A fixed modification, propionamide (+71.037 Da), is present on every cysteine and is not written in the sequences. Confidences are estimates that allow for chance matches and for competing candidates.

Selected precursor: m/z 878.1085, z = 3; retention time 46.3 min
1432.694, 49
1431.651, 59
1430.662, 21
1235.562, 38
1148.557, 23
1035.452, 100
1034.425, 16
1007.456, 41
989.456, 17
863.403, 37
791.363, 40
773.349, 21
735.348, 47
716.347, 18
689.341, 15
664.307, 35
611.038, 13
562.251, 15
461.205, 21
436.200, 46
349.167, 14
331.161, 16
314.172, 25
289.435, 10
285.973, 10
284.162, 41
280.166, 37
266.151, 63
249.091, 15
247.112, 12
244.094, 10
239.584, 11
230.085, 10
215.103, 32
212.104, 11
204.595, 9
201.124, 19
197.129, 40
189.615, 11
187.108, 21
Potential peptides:
1. DVVM[Oxidation]TQTPLSLPVSLGDQAS[Formyl]ISCR - high
Monoisotopic mass: 2631.2884 Da; Mass error: +5.8 ppm; Cleavages seen: 14 of 23; Precursor neutral mass: 2631.304 Da; Residues the ladder does not order: D1-V2, Q6-T7, P8-L11, P12-V13, G16-D17, S20-I21, C23-R24
Matched peaks: y2 = 349.167; y3 = 436.200; y5 = 664.307; y6 = 735.348; y7 = 863.403; y9 = 1035.452; y10 = 1148.557; y11 = 1235.562; y13^2+ = 716.347; b2 = 215.103; b3 = 314.172; b4 = 461.205; b5 = 562.251; b7 = 791.363; b7-18 = 773.349; a2 = 187.108; int(PV) = 197.129; int(LS) = 201.124; int(DQ) = 244.094; int(VM[Oxidation]) = 247.112; int(M[Oxidation]T) = 249.091; int(PVS-18) = 266.151; int(PVS) = 284.162; int(TQT) = 331.161

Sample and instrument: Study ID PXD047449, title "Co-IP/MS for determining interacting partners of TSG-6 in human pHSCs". The material is from Homo sapiens. The sample: material: primary hepatic stellate cells; treatment: vehicle (PBS); time: 1 h; extract: anti-His tag co-immunoprecipitation. The enzyme used for digestion was trypsin. Peptides were fragmented with HCD and the spectra were recorded on Orbitrap Fusion.